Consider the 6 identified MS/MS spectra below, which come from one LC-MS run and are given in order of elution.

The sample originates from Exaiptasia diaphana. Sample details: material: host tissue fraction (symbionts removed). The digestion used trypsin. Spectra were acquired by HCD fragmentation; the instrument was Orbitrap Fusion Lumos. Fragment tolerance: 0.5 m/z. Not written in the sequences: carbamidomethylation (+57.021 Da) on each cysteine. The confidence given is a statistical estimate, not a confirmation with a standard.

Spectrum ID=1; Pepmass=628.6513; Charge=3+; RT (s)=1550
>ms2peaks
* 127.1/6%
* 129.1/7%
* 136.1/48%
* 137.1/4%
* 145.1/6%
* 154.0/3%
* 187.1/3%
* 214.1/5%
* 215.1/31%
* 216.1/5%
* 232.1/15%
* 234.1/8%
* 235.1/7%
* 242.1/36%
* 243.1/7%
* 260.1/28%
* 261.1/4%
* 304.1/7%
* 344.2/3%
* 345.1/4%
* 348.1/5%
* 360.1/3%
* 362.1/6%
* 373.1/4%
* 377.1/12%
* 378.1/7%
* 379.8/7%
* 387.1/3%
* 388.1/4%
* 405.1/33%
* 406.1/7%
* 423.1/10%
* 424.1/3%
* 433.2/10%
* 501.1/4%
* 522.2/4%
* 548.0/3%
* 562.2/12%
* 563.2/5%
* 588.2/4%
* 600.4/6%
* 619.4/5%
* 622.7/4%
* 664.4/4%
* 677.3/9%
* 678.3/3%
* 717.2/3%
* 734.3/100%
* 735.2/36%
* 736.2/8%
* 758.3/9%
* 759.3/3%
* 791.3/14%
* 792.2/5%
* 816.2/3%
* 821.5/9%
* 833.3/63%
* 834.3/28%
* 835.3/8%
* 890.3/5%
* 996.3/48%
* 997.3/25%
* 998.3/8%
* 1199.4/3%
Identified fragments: {"304.1": "y2 +ER", "758.3": "y6", "379.8": "y6++", "600.4": "y10++", "664.4": "y11++ +K", "821.5": "y14++ +ANE", "677.3": "b12++", "791.3": "b14++ +ID", "215.1": "a2", "759.3": "y6 13C"}
Candidate: EIANEKPESKPEIDER 90%
Matched intensity: 12%; Bonds covered: 6 of 15; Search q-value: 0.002; Observed mass: 1882.932 Da

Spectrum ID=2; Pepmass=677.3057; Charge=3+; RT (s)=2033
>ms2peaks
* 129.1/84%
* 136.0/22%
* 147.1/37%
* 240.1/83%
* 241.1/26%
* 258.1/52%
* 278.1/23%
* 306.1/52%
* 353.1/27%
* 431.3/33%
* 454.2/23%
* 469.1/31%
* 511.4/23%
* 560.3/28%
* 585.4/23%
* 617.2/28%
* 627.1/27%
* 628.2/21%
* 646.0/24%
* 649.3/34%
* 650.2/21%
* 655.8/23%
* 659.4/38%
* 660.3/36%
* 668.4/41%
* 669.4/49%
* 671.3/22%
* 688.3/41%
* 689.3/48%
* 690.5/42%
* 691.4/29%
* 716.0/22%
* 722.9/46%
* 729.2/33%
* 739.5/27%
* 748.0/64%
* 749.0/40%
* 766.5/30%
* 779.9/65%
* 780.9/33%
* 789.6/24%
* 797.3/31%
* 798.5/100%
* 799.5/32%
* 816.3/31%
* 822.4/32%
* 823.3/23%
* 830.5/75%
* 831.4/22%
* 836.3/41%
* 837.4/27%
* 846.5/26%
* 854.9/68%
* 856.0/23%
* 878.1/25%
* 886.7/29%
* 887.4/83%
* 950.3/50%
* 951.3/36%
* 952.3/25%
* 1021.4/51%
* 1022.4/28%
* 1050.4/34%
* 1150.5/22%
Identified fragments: {"147.1": "y1 +K", "431.3": "y3 +QR", "560.3": "y4 +E", "689.3": "y5 +E", "836.3": "y6 +F", "950.3": "y7 +N", "1021.4": "y8 +A", "511.4": "y8++", "1150.5": "y9 +E", "649.3": "y10++ +M[+15.9949]", "722.9": "y11++ +M[+15.9949]", "779.9": "y12++ +N", "830.5": "y13++ +T", "887.4": "y14++ +L", "258.1": "b2 +EQ", "878.1": "y14-H2O++", "353.1": "b3-H2O", "454.2": "b4-H2O", "837.4": "y6 13C", "951.3": "y7 13C", "1022.4": "y8 13C"}
Candidate: EQLTNM[+15.9949]M[+15.9949]EANFEEQRK 99%
Matched intensity: 36%; Bonds covered: 13 of 15; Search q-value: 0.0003; Observed mass: 2028.895 Da

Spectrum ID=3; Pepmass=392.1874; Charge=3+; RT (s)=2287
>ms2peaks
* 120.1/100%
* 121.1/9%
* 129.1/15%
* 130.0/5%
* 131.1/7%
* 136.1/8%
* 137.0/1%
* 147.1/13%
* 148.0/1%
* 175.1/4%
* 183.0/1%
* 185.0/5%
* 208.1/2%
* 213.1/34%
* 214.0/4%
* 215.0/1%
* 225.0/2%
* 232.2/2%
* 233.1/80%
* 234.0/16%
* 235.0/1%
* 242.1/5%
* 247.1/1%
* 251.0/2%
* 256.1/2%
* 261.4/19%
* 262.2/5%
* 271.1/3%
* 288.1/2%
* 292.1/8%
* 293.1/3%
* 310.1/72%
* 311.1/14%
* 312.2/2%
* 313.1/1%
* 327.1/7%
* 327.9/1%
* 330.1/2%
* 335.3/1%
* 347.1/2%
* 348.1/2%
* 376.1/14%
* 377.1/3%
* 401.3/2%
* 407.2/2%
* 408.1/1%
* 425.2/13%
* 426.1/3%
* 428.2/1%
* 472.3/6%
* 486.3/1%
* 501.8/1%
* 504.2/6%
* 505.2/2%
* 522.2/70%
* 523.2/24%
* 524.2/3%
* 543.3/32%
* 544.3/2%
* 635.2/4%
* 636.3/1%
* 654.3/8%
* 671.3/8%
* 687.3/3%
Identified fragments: {"147.1": "y1 +K", "310.1": "y2 +Y", "425.2": "y3 +D", "213.1": "y3++", "251.0": "b2 +SY", "376.1": "b7++", "129.1": "y1-H2O", "292.1": "y2-H2O", "233.1": "b2-H2O", "261.4": "b5++ or y4++", "522.2": "y4 or b5", "136.1": "Y immonium", "426.1": "y3 13C"}
Candidate: SYIASMPDYK 95%
Matched intensity: 52%; Bonds covered: 4 of 9; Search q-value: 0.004; From protein: mitogen-activated protein kinase (A0A913YGN8); Protein positions: 150-159; Observed mass: 1173.540 Da

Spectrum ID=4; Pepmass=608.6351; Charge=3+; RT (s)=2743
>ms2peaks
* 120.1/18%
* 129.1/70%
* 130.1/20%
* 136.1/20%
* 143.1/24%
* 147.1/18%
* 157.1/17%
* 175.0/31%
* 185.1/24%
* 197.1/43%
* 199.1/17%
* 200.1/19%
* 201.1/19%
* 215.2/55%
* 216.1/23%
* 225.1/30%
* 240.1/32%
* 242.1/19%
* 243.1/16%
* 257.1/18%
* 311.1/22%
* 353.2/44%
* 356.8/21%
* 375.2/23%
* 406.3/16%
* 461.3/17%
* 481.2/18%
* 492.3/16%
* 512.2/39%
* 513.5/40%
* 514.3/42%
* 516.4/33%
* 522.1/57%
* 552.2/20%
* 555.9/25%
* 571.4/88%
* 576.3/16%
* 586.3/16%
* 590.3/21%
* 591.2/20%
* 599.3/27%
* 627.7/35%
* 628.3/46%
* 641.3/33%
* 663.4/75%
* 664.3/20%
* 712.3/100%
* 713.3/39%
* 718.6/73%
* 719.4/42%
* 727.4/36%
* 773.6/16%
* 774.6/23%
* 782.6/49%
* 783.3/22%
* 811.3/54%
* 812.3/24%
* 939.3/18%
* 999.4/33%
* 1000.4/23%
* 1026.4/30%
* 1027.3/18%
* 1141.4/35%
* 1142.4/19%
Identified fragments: {"175.0": "y1 +R", "375.2": "y3 +AE", "512.2": "y4 +H", "641.3": "y5 +E", "712.3": "y6 +A", "356.8": "y6++", "811.3": "y7 +V", "406.3": "y7++", "939.3": "y8 +Q", "1026.4": "y9 +S", "513.5": "y9++", "1141.4": "y10 +D", "571.4": "y10++", "628.3": "y11++ +L", "663.4": "y12++ +A", "727.4": "y13++ +Q", "157.1": "y1-H2O", "461.3": "y8-H2O++", "225.1": "b2-H2O", "353.2": "b3-H2O", "481.2": "b4-H2O", "552.2": "b5-H2O", "215.2": "a2", "713.3": "y6 13C", "812.3": "y7 13C", "1027.3": "y9 13C", "1142.4": "y10 13C"}
Candidate: ELQQALDSQVAEHAER 99%
Matched intensity: 49%; Bonds covered: 12 of 15; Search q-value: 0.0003; From protein: Uncharacterized protein (A0A913WWE5); Protein positions: 2274-2289; Observed mass: 1822.883 Da

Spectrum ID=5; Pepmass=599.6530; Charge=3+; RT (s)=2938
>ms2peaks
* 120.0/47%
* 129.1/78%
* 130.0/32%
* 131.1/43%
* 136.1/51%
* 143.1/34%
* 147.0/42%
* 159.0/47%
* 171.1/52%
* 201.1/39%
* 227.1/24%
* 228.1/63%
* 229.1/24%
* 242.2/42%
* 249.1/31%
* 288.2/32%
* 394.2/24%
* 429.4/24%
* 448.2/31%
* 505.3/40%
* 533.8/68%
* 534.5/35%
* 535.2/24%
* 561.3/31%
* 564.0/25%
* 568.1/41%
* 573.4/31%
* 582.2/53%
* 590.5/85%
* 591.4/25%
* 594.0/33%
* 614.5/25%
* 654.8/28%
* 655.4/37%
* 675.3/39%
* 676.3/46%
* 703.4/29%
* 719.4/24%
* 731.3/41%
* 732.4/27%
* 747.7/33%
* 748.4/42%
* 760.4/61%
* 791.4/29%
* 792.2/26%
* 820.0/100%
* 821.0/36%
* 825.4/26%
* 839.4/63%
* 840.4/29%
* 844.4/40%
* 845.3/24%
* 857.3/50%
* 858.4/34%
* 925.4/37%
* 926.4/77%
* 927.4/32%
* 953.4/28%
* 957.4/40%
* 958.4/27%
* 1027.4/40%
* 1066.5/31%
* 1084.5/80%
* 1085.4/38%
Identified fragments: {"147.0": "y1 +K", "703.4": "y6", "953.4": "y8 +HL", "1066.5": "y9 +I", "533.8": "y9++", "654.8": "y11++ +LE", "719.4": "y12++ +E", "791.4": "y14++ +SG", "820.0": "y15++ +G", "159.0": "b2 +GT", "731.3": "b8", "844.4": "b9 +I", "129.1": "y1-H2O", "614.5": "y5-H2O", "131.1": "a2", "845.3": "b9 13C"}
Candidate: GTGSGELEIHLAEIKDK 95%
Matched intensity: 26%; Bonds covered: 8 of 16; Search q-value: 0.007; From protein: Uncharacterized protein (A0A913XQA7); Protein positions: 2496-2512; Observed mass: 1795.937 Da

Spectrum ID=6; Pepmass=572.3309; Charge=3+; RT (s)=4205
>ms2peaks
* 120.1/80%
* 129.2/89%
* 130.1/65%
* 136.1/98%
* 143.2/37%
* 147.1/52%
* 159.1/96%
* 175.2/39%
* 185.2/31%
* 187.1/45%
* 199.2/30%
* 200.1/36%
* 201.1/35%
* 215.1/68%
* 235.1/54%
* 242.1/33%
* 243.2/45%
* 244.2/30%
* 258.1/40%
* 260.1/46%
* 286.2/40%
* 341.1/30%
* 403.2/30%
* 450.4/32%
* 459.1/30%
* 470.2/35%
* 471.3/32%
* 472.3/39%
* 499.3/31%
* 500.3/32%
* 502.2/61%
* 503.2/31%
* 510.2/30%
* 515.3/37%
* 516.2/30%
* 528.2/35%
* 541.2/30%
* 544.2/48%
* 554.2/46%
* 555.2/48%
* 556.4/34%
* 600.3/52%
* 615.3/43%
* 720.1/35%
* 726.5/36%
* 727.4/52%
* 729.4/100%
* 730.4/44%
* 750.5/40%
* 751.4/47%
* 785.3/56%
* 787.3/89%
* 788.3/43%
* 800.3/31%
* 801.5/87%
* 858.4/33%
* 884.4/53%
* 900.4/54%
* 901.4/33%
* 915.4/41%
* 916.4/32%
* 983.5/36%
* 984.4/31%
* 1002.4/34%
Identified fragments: {"147.1": "y1 +K", "260.1": "y2 +I", "472.3": "y4 +LV", "600.3": "y5 +Q", "729.4": "y6 +E", "915.4": "y7 +W", "502.2": "y8++ +S", "751.4": "y12++", "801.5": "y13++ +T", "215.1": "b2 +IT", "785.3": "b13++", "242.1": "y2-H2O", "341.1": "y3-H2O", "187.1": "a2", "159.1": "W immonium", "730.4": "y6 13C"}
Candidate: ITKLEQSWEQLVIK 99%
Matched intensity: 31%; Bonds covered: 9 of 13; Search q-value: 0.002; From protein: Spectrin alpha chain (A0A913XIN2); Protein positions: 1579-1592; Observed mass: 1713.971 Da